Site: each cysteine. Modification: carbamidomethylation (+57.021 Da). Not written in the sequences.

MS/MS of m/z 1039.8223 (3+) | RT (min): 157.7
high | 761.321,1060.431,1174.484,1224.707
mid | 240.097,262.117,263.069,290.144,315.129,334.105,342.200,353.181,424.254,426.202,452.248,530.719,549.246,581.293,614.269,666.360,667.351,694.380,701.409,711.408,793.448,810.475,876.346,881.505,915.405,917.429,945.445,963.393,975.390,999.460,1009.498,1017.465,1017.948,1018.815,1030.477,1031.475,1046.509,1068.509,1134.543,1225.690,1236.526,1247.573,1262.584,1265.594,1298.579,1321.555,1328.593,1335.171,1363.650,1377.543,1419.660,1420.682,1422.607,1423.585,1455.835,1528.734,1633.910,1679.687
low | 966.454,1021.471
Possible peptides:
- QQLVELVAEQADLEQTFNPSDPDCVDR selected as M+1 (prob. 90%)
Modified residues: only the fixed ones; Formula: C131H206N36O50S; Calculated mass: 3115.4404 Da; Explained intensity: 54%; Bonds covered: 13 of 26; Source protein: Apoptosis inhibitor 5 (API5, Q9BZZ5); Location: 211-237; Protein's organism: Homo sapiens; Residues the ladder does not order: Q1-L6, E9-L13, E14-Q15, P22-D23, C24-V25, D26-R27
Annotation: y9 = 1060.43, y6 = 761.32, y10 = 1174.48, y7 = 876.35, y11 = 1321.56, b3-NH3 = 353.18, b5-NH3 = 581.29, y12 = 1422.61, b7 = 810.48, b4-NH3 = 452.25, y9++ = 530.72, internal LVE = 342.20, internal FN = 262.12, b2-NH3 = 240.10, y4 = 549.25, y8 = 963.39, y14 = 1679.69, b6-NH3 = 694.38, b7-NH3 = 793.45, b6 = 711.41, y2 = 290.14, b8 = 881.51, internal QAD = 315.13

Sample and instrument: Organism(s): Homo sapiens. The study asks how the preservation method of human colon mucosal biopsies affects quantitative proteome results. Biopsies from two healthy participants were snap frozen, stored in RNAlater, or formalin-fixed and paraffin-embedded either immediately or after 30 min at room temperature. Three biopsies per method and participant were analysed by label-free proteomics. FFPE deparaffinized in xylene/ethanol; SDS/deoxycholate lysis, heat, modified FASP tryptic digestion, ethyl acetate surfactant removal; nanoLC C18 50 cm 180 min gradient, Q Exactive Plus positive mode, top-12 HCD, label-free. Conditions of this sample: material: colon mucosal biopsy (sigmoid colon); clinical group: healthy; treatment: snap frozen; time: 0 min before stabilization; method: label-free nanoLC-MS/MS, Q Exactive Plus, positive HCD. enzyme=trypsin. Fragmentation = HCD.